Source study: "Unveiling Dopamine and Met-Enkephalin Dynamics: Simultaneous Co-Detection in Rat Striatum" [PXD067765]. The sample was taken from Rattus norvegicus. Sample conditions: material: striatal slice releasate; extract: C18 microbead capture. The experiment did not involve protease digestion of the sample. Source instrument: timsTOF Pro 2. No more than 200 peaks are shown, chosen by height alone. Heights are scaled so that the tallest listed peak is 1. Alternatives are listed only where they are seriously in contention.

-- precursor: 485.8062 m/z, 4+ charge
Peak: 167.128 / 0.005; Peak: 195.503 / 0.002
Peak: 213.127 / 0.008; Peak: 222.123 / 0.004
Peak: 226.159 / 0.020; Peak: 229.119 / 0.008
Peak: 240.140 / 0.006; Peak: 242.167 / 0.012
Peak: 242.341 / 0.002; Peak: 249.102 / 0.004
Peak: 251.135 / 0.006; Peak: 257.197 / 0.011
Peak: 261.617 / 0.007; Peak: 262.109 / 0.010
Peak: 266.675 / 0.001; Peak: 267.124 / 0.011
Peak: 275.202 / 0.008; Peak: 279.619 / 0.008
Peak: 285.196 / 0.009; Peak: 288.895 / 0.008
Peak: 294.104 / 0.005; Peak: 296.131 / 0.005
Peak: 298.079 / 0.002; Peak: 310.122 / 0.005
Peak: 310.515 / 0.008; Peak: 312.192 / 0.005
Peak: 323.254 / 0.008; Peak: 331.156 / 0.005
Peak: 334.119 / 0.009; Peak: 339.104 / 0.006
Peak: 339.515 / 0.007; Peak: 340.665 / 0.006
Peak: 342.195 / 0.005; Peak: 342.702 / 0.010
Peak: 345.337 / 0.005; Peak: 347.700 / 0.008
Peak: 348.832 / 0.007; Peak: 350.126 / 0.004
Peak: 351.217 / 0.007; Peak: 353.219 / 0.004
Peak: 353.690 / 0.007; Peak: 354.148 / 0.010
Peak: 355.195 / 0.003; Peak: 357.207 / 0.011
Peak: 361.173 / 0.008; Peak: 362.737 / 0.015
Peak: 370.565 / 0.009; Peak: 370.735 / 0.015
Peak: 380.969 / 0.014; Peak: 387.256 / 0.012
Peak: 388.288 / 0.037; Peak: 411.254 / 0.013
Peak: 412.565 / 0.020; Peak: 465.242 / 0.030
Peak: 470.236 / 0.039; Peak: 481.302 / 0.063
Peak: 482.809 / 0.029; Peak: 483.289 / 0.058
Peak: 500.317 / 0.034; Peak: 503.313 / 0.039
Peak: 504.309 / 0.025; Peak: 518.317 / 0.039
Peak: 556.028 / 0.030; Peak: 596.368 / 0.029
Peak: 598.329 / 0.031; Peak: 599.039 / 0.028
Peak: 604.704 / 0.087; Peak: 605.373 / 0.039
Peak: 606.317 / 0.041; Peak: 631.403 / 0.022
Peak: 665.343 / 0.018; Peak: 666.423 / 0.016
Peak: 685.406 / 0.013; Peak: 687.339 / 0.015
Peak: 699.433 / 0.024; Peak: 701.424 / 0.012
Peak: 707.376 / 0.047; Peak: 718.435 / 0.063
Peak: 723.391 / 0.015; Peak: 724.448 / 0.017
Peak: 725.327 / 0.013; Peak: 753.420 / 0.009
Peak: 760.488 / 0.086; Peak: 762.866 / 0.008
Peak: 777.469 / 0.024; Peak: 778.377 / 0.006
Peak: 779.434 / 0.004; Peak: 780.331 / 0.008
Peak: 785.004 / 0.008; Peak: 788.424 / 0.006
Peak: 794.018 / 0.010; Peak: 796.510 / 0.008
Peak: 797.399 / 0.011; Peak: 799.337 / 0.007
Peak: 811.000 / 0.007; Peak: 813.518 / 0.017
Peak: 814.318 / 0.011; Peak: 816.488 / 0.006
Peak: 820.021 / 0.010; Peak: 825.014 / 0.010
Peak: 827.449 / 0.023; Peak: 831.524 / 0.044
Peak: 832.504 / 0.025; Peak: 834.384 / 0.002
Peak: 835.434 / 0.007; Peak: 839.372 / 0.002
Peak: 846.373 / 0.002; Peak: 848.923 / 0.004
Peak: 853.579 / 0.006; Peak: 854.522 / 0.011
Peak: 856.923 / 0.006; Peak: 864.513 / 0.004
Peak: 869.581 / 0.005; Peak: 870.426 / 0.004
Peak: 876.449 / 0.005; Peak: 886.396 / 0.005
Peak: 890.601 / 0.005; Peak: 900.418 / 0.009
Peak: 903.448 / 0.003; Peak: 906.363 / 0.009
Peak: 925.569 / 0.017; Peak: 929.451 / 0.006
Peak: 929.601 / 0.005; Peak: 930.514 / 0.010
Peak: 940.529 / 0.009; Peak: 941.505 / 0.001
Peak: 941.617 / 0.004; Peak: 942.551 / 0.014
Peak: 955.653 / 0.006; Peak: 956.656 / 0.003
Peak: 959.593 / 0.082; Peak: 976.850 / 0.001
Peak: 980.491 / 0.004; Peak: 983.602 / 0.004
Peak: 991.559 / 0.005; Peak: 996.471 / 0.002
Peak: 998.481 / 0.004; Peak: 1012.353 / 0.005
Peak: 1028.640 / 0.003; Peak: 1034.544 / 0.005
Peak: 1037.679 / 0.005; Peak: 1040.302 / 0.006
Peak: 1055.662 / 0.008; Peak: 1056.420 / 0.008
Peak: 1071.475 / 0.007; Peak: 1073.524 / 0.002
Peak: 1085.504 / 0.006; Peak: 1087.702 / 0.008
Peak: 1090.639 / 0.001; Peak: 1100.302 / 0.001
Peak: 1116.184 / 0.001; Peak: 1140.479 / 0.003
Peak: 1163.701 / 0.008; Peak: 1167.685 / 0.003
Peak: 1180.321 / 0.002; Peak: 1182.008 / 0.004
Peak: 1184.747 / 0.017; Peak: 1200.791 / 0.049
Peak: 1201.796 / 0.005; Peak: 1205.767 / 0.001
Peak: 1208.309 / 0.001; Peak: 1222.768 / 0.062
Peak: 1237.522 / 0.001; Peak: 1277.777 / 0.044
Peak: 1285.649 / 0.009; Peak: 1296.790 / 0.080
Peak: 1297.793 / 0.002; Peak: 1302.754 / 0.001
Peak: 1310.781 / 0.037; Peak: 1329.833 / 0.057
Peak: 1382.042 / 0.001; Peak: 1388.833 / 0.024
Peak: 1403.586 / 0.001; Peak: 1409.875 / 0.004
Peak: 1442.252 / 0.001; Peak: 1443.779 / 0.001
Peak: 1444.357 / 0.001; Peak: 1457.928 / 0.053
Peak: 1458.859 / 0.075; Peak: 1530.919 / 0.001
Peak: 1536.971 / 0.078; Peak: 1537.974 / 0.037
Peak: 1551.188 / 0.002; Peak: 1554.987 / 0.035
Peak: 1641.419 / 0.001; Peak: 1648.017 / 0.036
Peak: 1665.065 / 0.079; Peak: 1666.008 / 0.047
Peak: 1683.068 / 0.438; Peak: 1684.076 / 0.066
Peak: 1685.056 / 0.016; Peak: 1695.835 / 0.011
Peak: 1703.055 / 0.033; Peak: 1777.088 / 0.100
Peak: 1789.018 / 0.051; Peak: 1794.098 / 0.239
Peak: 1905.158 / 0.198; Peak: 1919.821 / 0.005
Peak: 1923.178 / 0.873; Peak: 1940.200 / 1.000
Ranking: {"KEPKKEIKKISKDIKK": "99%"}
PTMs: none; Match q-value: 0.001; Protein: Microtubule-associated protein 1B (Map1b, P15205); Protein positions: 724-739; Protein's organism: Rattus norvegicus; Precursor neutral mass: 1939.196 Da; Order not shown by the fragments: none
Peak annotations: 257.197 is y2-H2O, 275.202 is y2, 331.156 is internal-SKD, 351.217 is y6-NH3++, 355.195 is b3, 357.207 is internal-KDI, 370.565 is b9+++, 388.288 is y3, 481.302 is parent-H2O++++, 483.289 is b4, 503.313 is y4, 504.309 is y4 isotope, 518.317 is b13+++, 596.368 is internal-PKKEI, 604.704 is y15+++, 631.403 is y5, 701.424 is y6-NH3, 718.435 is y6, 723.391 is b6-NH3, 785.004 is y13-NH3++, 813.518 is y7-H2O, 831.524 is y7, 941.617 is y8-H2O, 959.593 is y8, 1087.702 is y9, 1200.791 is y10, 1201.796 is y10 isotope, 1205.767 is b10-NH3, 1222.768 is b10, 1329.833 is y11, 1457.928 is y12, 1648.017 is b14-H2O, 1665.065 is y14-H2O, 1666.008 is b14, 1683.068 is y14, 1684.076 is y14 isotope, 1685.056 is y14 2nd isotope, 1777.088 is b15-NH3, 1794.098 is b15, 1940.200 is parent